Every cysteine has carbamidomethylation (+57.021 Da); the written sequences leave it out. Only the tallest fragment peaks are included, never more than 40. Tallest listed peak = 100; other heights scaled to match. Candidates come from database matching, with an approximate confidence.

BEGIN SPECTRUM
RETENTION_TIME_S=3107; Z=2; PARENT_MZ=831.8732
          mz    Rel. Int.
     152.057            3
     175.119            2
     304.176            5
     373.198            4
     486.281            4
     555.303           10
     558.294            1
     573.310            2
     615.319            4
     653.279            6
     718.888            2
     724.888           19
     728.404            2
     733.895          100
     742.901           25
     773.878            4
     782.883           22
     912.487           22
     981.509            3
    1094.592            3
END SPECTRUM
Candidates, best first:
#1 RFS[Phospho]LS[Phospho]PSLGPQASR: 0.98
Error: -0.6 ppm
Bonds covered: 6 of 13
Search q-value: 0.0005
Neutral mass: 1661.732 Da
Labelled peaks:
175.119,y1
304.176,b2
373.198,b3-H3PO4
486.281,b4-H3PO4
558.294,y5
615.319,y6
653.279,b5-H3PO4
728.404,y7
782.883,precursor-H3PO4++
912.487,y9
981.509,y10-H3PO4
1094.592,y11-H3PO4

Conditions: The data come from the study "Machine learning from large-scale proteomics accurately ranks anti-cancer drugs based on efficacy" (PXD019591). Derived from Homo sapiens. Experimental condition: material: cancer cell line. The sample was digested using trypsin. The instrument used was Q Exactive Plus.